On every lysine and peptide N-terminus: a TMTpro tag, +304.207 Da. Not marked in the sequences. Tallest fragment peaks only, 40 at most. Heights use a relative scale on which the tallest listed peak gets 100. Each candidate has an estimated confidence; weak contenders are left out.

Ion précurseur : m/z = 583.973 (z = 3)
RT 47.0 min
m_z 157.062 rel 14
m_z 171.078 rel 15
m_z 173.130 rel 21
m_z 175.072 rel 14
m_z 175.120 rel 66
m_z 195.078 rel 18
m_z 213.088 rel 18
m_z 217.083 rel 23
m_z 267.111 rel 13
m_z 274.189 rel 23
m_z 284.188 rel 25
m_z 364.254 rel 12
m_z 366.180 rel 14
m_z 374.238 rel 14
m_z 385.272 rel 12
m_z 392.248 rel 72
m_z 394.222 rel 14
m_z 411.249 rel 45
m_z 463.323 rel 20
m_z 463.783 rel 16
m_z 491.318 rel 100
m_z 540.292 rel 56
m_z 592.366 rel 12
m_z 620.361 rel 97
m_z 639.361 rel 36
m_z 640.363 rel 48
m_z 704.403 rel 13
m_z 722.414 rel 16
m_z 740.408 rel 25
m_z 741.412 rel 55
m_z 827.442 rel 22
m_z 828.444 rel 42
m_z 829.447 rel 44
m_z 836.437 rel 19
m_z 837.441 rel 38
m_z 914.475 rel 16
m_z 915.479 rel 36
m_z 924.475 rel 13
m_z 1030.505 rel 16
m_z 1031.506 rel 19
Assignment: SVETDSSTVEHVR
Confidence: 0.99
Calculated monoisotopic mass: 1748.8865 Da | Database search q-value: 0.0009 | From protein: Cytoplasmic FMR1-interacting protein 2 (Cyfip2, Q5SQX6) | Position in protein: 1227-1239 | Observed mass: 1748.897 Da | Residues the ladder does not order: T4-D5
Fragment assignments: 157.062 SS-H2O internal, 175.072 SS internal, 175.120 y1, 217.083 TD internal, 267.111 EH internal, 274.189 y2, 364.254 a1, 366.180 VEH internal, 392.248 b1, 394.222 y3-NH3, 411.249 y3, 463.323 a2, 491.318 b2, 540.292 y4, 592.366 a3, 620.361 b3, 639.361 y5, 740.408 y6, 827.442 y7, 836.437 b5, 914.475 y8

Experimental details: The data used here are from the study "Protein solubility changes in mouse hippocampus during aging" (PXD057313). Sampled organism(s): Mus musculus. Sample conditions: run type: fraction series; material: hippocampus; fraction: 20. Digest: trypsin. The instrument in this experiment was Orbitrap Exploris 480; ions were fragmented by HCD.